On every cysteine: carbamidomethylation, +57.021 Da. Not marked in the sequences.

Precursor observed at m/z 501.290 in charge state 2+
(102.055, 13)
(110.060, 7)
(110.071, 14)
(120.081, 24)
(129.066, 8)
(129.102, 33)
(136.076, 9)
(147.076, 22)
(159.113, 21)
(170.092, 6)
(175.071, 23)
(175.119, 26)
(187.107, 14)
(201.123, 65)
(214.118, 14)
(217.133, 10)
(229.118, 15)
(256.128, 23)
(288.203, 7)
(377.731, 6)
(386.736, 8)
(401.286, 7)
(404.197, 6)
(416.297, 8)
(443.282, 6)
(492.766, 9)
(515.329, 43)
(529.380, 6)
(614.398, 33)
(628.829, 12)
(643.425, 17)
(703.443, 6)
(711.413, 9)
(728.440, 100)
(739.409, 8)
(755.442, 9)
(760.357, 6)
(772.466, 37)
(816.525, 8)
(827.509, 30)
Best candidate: SSVNVNLIR
How sure: 99%
Molecular formula: C42H76N14O14; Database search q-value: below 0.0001; Precursor neutral mass: 1000.565 Da
Annotation: {"a2": 147.076, "int(SV-CO)": 159.113, "b2": 175.071, "y1": 175.119, "int(SV)": 187.107, "int(VN)": 214.118, "b3-H2O": 256.128, "y2": 288.203, "y3": 401.286, "y4": 515.329, "y5": 614.398, "y6-NH3": 711.413, "y6": 728.440, "y7": 827.509}

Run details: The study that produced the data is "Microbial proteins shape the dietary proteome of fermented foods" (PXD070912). Enzyme used for proteolysis: trypsin. Acquisition details: instrument Orbitrap Exploris 480, fragmentation HCD.